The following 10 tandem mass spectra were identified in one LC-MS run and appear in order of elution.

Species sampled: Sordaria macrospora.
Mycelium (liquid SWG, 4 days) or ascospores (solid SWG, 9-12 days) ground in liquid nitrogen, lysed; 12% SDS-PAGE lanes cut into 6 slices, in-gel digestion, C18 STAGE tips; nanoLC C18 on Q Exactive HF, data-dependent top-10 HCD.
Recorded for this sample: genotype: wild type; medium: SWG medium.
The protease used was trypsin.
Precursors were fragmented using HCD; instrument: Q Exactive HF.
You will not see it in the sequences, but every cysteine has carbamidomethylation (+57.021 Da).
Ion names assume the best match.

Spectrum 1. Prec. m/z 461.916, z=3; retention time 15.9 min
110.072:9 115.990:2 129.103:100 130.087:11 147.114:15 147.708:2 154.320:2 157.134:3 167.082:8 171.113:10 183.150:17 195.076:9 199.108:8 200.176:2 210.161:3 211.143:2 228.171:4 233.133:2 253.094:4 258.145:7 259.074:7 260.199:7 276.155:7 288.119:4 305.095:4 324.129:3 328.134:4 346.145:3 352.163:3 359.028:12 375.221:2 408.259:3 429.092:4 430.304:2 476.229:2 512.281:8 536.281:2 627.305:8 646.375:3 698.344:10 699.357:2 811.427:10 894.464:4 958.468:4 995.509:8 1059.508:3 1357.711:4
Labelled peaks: 147.114 = y1 +K | 276.155 = y2 +E | 375.221 = y3 +V | 512.281 = y4 +H | 627.305 = y5 +D | 698.344 = y6 +A | 811.427 = y7 +L | 958.468 = y8 +M(+15.99) | 1059.508 = y9 +T | 228.171 = b2 +KV | 129.103 = y1-H2O | 130.087 = y1-NH3 | 258.145 = y2-H2O | 894.464 = y8-CH4SO | 995.509 = y9-CH4SO | 210.161 = b2-H2O | 211.143 = b2-NH3 | 408.259 = b4-H2O | 200.176 = a2 | 324.129 = internal-ADH | 328.134 = internal-PTM(+15.99)-H2O | 346.145 = internal-PTM(+15.99) | 352.163 = internal-DHV | 110.072 = H immonium
Sequence: KVPTM(+15.99)LADHVEK (0.99)
Modifications: oxidation on M5; Calculated monoisotopic mass: 1382.7228 Da; Intensity explained: 66%; From protein: Acetyl-CoA hydrolase (SMACR_09176, A0A8S8ZFY2)

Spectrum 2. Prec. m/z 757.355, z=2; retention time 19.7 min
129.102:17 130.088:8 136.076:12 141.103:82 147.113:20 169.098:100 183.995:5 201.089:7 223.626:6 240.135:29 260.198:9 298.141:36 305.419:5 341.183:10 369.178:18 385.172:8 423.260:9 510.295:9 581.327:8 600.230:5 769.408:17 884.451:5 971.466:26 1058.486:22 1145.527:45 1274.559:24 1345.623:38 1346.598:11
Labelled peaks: 147.113 = y1 +K | 260.198 = y2 +L | 423.260 = y3 +Y | 510.295 = y4 +S | 581.327 = y5 +A | 769.408 = y7 +ST | 884.451 = y8 +D | 971.466 = y9 +S | 1058.486 = y10 +S | 1145.527 = y11 +S | 1274.559 = y12 +E | 1345.623 = y13 +A | 169.098 = b2 +AP | 240.135 = b3 +A | 369.178 = b4 +E | 129.102 = y1-H2O | 130.088 = y1-NH3 | 141.103 = a2 | 341.183 = a4 | 201.089 = internal-AE | 298.141 = internal-PAE | 385.172 = internal-PAES | 136.076 = Y immonium
Sequence: APAESSSDSTASYLK (0.99)
Modifications: none; Calculated monoisotopic mass: 1512.6944 Da; Intensity explained: 94%; From protein: Glutamine synthetase (SMACR_05987, A0A8S8ZW67)

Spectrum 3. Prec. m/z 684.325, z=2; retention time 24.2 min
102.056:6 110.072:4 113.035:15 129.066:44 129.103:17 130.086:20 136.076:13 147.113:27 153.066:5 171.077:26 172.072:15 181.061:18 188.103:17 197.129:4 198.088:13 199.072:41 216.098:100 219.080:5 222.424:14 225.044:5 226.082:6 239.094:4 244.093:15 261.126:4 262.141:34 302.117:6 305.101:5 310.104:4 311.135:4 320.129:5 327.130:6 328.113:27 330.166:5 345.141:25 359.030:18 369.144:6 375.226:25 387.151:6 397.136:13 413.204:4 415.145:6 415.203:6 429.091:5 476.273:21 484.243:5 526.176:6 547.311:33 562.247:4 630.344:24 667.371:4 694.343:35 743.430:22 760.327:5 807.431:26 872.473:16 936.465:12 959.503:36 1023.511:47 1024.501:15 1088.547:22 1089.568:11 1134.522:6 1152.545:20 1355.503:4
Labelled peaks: 147.113 = y1 +K | 262.141 = y2 +D | 375.226 = y3 +I | 476.273 = y4 +T | 547.311 = y5 +A | 694.343 = y6 +M(+15.99) | 807.431 = y7 +I | 936.465 = y8 +E | 1023.511 = y9 +S | 1152.545 = y10 +E | 216.098 = b2 +TN | 345.141 = b3 +E | 129.103 = y1-H2O | 130.086 = y1-NH3 | 630.344 = y6-CH4SO | 743.430 = y7-CH4SO | 872.473 = y8-CH4SO | 959.503 = y9-CH4SO | 1088.547 = y10-CH4SO | 1134.522 = y10-H2O | 198.088 = b2-H2O | 199.072 = b2-NH3 | 327.130 = b3-H2O | 328.113 = b3-NH3 | 415.145 = b4-NH3 | 188.103 = a2 | 219.080 = internal-M(+15.99)A | 226.082 = internal-NE-H2O | 244.093 = internal-NE | 261.126 = internal-IM(+15.99) | 302.117 = internal-M(+15.99)AT-H2O | 320.129 = internal-M(+15.99)AT | 330.166 = internal-SEI | 102.056 = E immonium
Sequence: TNESEIM(+15.99)ATIDK (0.99)
Modifications: oxidation on M7; Calculated monoisotopic mass: 1366.6286 Da; Intensity explained: 71%; From protein: ATP synthase subunit alpha (SMACR_05959, A0A8S8ZW40)

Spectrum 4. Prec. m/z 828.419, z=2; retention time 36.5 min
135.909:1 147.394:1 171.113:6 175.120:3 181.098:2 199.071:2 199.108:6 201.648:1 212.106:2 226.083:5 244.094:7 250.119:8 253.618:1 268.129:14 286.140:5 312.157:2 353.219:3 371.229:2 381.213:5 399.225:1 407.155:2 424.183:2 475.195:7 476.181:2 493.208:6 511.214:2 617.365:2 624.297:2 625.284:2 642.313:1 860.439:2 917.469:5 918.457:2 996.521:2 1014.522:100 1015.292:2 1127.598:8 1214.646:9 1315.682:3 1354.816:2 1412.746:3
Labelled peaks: 175.120 = y1 +R | 617.365 = y5 | 860.439 = y8 +GGE | 917.469 = y9 +G | 1014.522 = y10 +P | 1127.598 = y11 +L | 1214.646 = y12 +S | 1315.682 = y13 +T | 1412.746 = y14 +P | 244.094 = b2 +EN | 642.313 = b6 | 996.521 = y10-H2O | 226.083 = b2-H2O | 424.183 = b4-H2O | 511.214 = b5-H2O | 624.297 = b6-H2O | 625.284 = b6-NH3 | 171.113 = internal-PT-CO | 181.098 = internal-PT-H2O | 199.108 = internal-PT | 268.129 = internal-PTS-H2O | 286.140 = internal-PTS | 399.225 = internal-PTSL
Sequence: ENPTSLPGGGELTVER (0.99)
Modifications: none; Calculated monoisotopic mass: 1654.8162 Da; Intensity explained: 79%; From protein: AB hydrolase-1 domain-containing protein (SMACR_00373, A0A8S8ZJ94)

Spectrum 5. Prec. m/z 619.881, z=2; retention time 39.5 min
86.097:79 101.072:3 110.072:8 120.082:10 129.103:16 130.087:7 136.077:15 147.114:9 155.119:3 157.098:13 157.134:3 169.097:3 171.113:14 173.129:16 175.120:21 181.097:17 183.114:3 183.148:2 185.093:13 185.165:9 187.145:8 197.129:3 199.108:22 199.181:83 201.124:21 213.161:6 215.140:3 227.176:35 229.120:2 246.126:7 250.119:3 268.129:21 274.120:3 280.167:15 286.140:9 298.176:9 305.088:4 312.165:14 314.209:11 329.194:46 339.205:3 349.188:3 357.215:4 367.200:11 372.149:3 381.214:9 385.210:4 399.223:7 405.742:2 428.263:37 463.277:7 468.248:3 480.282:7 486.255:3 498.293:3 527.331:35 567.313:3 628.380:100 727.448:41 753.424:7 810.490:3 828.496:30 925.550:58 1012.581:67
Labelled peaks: 175.120 = y1 +R | 329.194 = y3 +PG | 428.263 = y4 +V | 527.331 = y5 +V | 628.380 = y6 +T | 727.448 = y7 +V | 828.496 = y8 +T | 925.550 = y9 +P | 463.277 = y9(2+) | 1012.581 = y10 +S | 227.176 = b2 +LI | 314.209 = b3 +S | 312.165 = y3-NH3 | 810.490 = y8-H2O | 405.742 = y8-H2O(2+) | 199.181 = a2 | 157.098 = internal-SP-CO | 171.113 = internal-PT-CO | 173.129 = internal-IS-CO | 181.097 = internal-PT-H2O | 183.114 = internal-IS-H2O | 185.093 = internal-SP | 197.129 = internal-VP | 199.108 = internal-PT | 201.124 = internal-IS | 268.129 = internal-SPT-H2O | 280.167 = internal-ISP-H2O | 286.140 = internal-SPT | 298.176 = internal-ISP | 385.210 = internal-SPTV | 399.223 = internal-ISPT | 498.293 = internal-PTVTV | 86.097 = L/I immonium
Sequence: LISPTVTVVPGR (0.99)
Modifications: none; Calculated monoisotopic mass: 1237.7394 Da; Intensity explained: 82%; From protein: Uncharacterized protein (SMACR_08662, A0A8S8ZLD6)

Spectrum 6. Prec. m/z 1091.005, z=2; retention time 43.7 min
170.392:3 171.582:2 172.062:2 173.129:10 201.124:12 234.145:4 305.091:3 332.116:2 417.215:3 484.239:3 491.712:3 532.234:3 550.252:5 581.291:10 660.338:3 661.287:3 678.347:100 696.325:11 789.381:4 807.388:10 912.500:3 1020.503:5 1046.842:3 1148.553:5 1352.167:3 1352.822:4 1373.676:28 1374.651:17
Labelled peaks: 234.145 = y2 +SK | 484.239 = y4 +SY | 581.291 = y5 +P | 678.347 = y6 +P | 807.388 = y7 +E | 1020.503 = y9 +NV | 1148.553 = y11 +GA | 1373.676 = y13 +PQ | 201.124 = b2 +SL | 550.252 = b5 +FSD | 660.338 = y6-H2O | 789.381 = y7-H2O | 417.215 = b4-H2O | 661.287 = b6-H2O | 173.129 = a2
Sequence: SLFSDEEPQGANVEPPSYSK (0.99)
Modifications: none; Calculated monoisotopic mass: 2179.9910 Da; Intensity explained: 78%; From protein: Inosine/uridine-preferring nucleoside hydrolase domain-containing protein (SMACR_02814, A0A8S8ZXS2)

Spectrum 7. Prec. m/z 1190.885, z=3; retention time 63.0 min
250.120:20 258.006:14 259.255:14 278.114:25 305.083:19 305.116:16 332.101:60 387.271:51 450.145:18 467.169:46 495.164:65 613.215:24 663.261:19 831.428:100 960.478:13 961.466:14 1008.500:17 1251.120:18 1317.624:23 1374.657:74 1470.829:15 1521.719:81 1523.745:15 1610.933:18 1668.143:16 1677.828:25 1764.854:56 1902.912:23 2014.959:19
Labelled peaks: 387.271 = y3 +LVR | 831.428 = y7 | 960.478 = y8 +E | 1317.624 = y12 | 1374.657 = y13 +G | 1521.719 = y14 +F | 1677.828 = y16 +GV | 1764.854 = y17 +S | 332.101 = b3 +GCN | 495.164 = b4 +Y | 467.169 = a4 | 278.114 = internal-NY
Sequence: GCNYYSVEVSGPGADLHSGVFGGTAQEPMTDLVR (0.90)
Modifications: only the fixed ones; Calculated monoisotopic mass: 3569.6191 Da; Intensity explained: 67%; From protein: Peptidase M20 dimerisation domain-containing protein (SMACR_06937, A0A8S8ZS56)

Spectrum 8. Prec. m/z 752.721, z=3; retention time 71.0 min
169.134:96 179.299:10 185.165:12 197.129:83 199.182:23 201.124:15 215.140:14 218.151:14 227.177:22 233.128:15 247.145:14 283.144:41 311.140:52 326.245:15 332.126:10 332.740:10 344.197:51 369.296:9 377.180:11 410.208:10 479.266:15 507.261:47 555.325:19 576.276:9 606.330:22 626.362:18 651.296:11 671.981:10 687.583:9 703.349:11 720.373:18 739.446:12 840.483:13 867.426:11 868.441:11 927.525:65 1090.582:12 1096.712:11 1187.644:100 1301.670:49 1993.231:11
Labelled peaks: 218.151 = y2 +AK | 555.325 = y5 +HTV | 626.362 = y6 +A | 739.446 = y7 +L | 840.483 = y8 +T | 927.525 = y9 +S | 1090.582 = y10 +Y | 1187.644 = y11 +P | 1301.670 = y12 +N | 201.124 = y2-NH3 | 332.126 = b3-H2O | 344.197 = internal-FPV | 377.180 = internal-YVN | 410.208 = internal-VFY | 507.261 = internal-PVFY | 606.330 = internal-PVFYV | 720.373 = internal-PVFYVN
Sequence: DSFPVFYVNPYSTLAHTVAK (0.90)
Modifications: none; Calculated monoisotopic mass: 2255.1263 Da; Intensity explained: 48%; From protein: Protein SDS23 (SMACR_03525, A0A8S9A3Z6)

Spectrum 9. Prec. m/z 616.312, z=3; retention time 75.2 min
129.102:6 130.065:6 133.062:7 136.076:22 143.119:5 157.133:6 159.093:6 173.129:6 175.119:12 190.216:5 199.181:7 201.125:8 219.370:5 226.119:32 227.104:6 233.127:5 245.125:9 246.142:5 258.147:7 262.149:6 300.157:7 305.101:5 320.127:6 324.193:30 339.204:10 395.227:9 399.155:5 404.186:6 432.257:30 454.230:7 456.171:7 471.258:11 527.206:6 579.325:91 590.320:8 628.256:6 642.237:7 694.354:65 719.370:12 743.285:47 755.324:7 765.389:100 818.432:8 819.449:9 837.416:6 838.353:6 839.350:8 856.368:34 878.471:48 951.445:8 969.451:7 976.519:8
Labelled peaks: 175.119 = y1 +R | 262.149 = y2 +S | 432.257 = y4 +GL | 579.325 = y5 +F | 694.354 = y6 +D | 765.389 = y7 +A | 878.471 = y8 +I | 628.256 = b6 | 743.285 = b7 +D | 856.368 = b8 +L | 969.451 = b9 +L | 245.125 = y2-NH3 | 838.353 = b8-H2O | 839.350 = b8-NH3 | 951.445 = b9-H2O | 300.157 = a3 | 173.129 = internal-LS-CO | 201.125 = internal-LS | 227.104 = internal-PE | 258.147 = internal-GLS | 320.127 = internal-DFG | 456.171 = internal-PEDN | 527.206 = internal-PEDNA | 642.237 = internal-PEDNAD
Sequence: TPEDNADLLIADFGLSR (0.99)
Modifications: none; Calculated monoisotopic mass: 1845.9109 Da; Intensity explained: 68%; From protein: Protein kinase domain-containing protein (SMACR_08748, A0A8S9A1P5)

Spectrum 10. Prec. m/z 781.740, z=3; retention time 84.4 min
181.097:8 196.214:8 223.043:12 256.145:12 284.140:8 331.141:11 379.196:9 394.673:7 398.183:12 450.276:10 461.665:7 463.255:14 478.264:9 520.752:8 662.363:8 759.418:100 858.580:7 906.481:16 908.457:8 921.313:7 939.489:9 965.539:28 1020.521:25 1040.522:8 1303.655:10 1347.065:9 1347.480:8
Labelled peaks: 662.363 = y6 | 759.418 = y7 +P | 906.481 = y8 +F | 1020.521 = y9 +N | 1303.655 = y11 +PW | 939.489 = b9 | 379.196 = b4-H2O | 478.264 = b5-H2O | 256.145 = internal-PW-CO | 284.140 = internal-PW | 331.141 = internal-CGL | 398.183 = internal-PWN
Sequence: EPIGVCGLITPWNFPAAMITR (0.90)
Modifications: only the fixed ones; Calculated monoisotopic mass: 2342.1915 Da; Intensity explained: 61%; From protein: Succinate-semialdehyde dehydrogenase (SMACR_00212, A0A8S9A7Z7)